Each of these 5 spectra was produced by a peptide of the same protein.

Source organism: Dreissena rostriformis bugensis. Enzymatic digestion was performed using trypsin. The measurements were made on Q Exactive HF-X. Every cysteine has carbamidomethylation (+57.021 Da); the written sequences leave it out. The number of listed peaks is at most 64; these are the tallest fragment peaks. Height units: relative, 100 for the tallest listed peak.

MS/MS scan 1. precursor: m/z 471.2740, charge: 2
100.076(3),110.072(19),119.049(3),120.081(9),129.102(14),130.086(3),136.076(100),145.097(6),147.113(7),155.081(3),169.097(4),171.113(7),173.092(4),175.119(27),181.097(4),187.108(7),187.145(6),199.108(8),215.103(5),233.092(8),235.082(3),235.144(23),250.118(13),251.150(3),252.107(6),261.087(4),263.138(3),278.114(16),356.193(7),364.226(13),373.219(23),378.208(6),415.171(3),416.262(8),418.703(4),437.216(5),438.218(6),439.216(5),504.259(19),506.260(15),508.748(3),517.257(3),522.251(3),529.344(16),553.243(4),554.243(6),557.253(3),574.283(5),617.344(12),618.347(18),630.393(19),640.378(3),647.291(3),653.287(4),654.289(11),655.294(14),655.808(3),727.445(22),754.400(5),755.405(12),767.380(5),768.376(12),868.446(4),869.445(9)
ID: VDPTLLQR
Confidence: secure, 98%
Alternative assignments: n/a
Peak annotations: {"175.119": "y1", "416.262": "y3", "529.344": "y4", "630.393": "y5", "727.445": "y6", "364.226": "y6 2+", "215.103": "b2", "187.108": "a2"}

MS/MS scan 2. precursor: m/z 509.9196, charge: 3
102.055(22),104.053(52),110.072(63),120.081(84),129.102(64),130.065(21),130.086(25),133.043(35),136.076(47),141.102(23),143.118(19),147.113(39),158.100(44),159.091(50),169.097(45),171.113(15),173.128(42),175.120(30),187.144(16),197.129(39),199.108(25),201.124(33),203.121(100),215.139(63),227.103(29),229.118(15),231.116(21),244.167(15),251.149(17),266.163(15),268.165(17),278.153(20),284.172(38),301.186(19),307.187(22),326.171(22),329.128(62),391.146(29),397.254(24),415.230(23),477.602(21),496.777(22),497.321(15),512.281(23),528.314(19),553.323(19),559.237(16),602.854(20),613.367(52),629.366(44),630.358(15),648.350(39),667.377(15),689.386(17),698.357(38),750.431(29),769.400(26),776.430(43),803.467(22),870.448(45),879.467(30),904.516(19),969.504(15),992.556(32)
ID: MVCPAVTAWDLHK
Confidence: secure, 99%
Alternative assignments: n/a
Peak annotations: {"147.113": "y1", "284.172": "y2", "397.254": "y3", "512.281": "y4", "698.357": "y5", "769.400": "y6", "870.448": "y7", "969.504": "y8", "231.116": "b2", "391.146": "b3", "559.237": "b5", "129.102": "y1-H2O", "130.086": "y1-NH3", "266.163": "y2-H2O", "203.121": "a2", "268.165": "int. PAV", "329.128": "int. CPA", "104.053": "Imm-M", "110.072": "Imm-H", "133.043": "Imm-C(cam)", "159.091": "Imm-W"}

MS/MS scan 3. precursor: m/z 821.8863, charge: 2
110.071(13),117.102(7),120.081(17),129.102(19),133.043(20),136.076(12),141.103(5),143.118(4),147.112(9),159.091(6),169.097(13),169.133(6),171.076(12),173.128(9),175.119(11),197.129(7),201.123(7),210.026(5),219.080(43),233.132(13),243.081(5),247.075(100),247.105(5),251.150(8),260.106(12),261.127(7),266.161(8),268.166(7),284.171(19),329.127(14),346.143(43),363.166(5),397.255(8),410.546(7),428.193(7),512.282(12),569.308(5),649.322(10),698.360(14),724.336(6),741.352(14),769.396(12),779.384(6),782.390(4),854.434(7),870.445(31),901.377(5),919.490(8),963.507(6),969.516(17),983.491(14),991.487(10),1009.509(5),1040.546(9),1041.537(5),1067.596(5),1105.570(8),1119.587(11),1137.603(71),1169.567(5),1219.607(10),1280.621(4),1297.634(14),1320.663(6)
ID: DMVCPAVTAWDLHK
Confidence: secure, 99%
Alternative assignments: n/a
Peak annotations: {"147.112": "y1", "284.171": "y2", "397.255": "y3", "512.282": "y4", "698.360": "y5", "769.396": "y6", "870.445": "y7", "969.516": "y8", "1040.546": "y9", "1137.603": "y10", "569.308": "y10 2+", "1297.634": "y11", "649.322": "y11 2+", "247.075": "b2", "346.143": "b3", "129.102": "y1-H2O", "266.161": "y2-H2O", "1119.587": "y10-H2O", "219.080": "a2", "141.103": "int. PA-CO", "169.097": "int. PA", "173.128": "int. VT-CO", "201.123": "int. VT", "251.150": "int. LH", "260.106": "int. VC", "268.166": "int. PAV", "329.127": "int. CPA", "428.193": "int. VCPA", "110.071": "Imm-H", "133.043": "Imm-C(cam)", "159.091": "Imm-W"}

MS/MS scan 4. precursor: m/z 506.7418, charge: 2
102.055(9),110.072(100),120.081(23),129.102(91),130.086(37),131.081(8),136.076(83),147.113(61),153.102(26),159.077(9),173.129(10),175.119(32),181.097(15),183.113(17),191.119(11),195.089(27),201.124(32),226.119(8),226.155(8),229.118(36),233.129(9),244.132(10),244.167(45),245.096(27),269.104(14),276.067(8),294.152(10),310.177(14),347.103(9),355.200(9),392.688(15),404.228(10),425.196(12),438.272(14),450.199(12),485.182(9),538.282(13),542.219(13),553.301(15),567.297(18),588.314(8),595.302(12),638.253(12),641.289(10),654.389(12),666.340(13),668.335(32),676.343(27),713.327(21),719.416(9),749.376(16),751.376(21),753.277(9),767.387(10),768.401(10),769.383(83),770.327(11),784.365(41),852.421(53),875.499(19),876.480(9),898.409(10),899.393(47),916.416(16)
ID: LDACDKYK
Confidence: secure, 99%
Alternative assignments: n/a
Peak annotations: {"147.113": "y1", "310.177": "y2", "438.272": "y3", "553.301": "y4", "713.327": "y5", "784.365": "y6", "392.688": "y6 2+", "899.393": "y7", "450.199": "y7 2+", "229.118": "b2", "129.102": "y1-H2O", "130.086": "y1-NH3", "201.124": "a2", "347.103": "int. DAC", "136.076": "Imm-Y"}

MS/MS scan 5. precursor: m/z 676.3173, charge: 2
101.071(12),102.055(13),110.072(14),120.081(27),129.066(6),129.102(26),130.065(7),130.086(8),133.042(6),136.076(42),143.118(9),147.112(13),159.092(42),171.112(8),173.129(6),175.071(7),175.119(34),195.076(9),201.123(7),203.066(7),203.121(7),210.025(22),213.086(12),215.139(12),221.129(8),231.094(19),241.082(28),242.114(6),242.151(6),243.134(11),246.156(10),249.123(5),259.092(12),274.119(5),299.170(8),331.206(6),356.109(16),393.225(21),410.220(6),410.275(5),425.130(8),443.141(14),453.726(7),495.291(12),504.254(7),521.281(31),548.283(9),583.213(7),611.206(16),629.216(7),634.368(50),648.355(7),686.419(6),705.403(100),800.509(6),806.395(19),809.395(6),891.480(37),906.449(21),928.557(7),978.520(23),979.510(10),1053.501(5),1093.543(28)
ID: EEDSWALQFAR
Confidence: secure, 99%
Alternative assignments: n/a
Peak annotations: {"175.119": "y1", "246.156": "y2", "393.225": "y3", "521.281": "y4", "634.368": "y5", "705.403": "y6", "891.480": "y7", "978.520": "y8", "1093.543": "y9", "259.092": "b2", "504.254": "y4-NH3", "241.082": "b2-H2O", "356.109": "b3-H2O", "443.141": "b4-H2O", "629.216": "b5-H2O", "102.055": "a1", "231.094": "a2", "175.071": "int. DS-CO", "203.066": "int. DS", "242.151": "int. LQ", "274.119": "int. SW", "101.071": "Imm-Q", "120.081": "Imm-F", "159.092": "Imm-W"}

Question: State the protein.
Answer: Proline iminopeptidase (DPMN_057837, A0A9D4HFD0, Dreissena polymorpha).

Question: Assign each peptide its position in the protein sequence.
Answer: VDPTLLQR (239-246), EEDSWALQFAR (248-258), DMVCPAVTAWDLHK (296-309), MVCPAVTAWDLHK (297-309), LDACDKYK (336-343).

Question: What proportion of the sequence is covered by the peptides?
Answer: They account for 41 of the protein's 345 residues (12%).